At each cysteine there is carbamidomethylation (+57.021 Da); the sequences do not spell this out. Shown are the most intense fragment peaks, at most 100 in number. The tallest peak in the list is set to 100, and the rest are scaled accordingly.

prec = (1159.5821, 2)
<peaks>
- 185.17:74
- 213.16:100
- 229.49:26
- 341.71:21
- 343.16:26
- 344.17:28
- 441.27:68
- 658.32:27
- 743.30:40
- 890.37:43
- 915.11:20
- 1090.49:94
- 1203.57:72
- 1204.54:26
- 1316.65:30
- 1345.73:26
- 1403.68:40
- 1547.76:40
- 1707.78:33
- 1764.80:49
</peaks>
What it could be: {"IVLDIGCGSSIISLFCSDYAK": 0.99}
Theoretical neutral mass: 2317.1334 Da
Precursor mass error: +7.0 ppm
Intensity explained: 77%
Observed mass: 2317.150 Da
Order not fixed by the main ion series: I1-V2, L3-D4, G8-S9, S13-L14, C16-K21
Peak annotations: y6 (743.30); y7 (890.37); y9 (1090.49); y10 (1203.57); y11 (1316.65); y12 (1403.68); y14 (1547.76); y15 (1707.78); y16 (1764.80); b2 (213.16); b4 (441.27); a2 (185.17)

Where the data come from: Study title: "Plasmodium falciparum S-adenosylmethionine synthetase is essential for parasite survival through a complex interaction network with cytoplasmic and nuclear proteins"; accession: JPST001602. Sample details: organism: Plasmodium falciparum; strain: NF54; extract: streptavidin pull-down of biotinylated proteins; method: nanoLC-MS/MS Orbitrap Exploris 480 DDA positive mode. Protease for the digest: trypsin. MS/MS fragmentation: HCD.